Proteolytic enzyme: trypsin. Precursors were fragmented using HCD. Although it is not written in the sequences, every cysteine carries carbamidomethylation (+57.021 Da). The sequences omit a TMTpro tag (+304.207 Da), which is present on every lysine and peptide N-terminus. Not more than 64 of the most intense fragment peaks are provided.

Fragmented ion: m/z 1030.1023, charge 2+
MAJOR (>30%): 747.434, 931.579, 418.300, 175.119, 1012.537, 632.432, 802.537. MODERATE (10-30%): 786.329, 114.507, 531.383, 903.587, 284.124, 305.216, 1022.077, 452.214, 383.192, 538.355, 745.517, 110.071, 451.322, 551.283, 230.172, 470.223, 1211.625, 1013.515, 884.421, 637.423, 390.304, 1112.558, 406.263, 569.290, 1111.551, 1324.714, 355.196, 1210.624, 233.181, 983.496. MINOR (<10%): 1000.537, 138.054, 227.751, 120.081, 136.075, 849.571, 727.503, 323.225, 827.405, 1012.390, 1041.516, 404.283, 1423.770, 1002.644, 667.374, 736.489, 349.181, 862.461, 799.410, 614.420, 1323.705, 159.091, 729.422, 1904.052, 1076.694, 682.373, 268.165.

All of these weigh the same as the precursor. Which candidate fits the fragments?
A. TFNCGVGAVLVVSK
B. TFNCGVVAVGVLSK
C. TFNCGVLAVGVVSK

Best fit: A

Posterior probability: 0.99
Fragment annotation: 451.32 = y1, 538.36 = y2, 637.42 = y3, 736.49 = y4, 849.57 = y5, 1076.69 = y8, 406.26 = b1, 667.37 = b3, 827.41 = b4, 884.42 = b5, 983.50 = b6, 1111.55 = b8, 1210.62 = b9, 1323.71 = b10, 1002.64 = y7-17, 799.41 = a4, 120.08 = immonium F, 305.22 = intact tag, 1112.56 = b8 M+1, 1211.63 = b9 M+1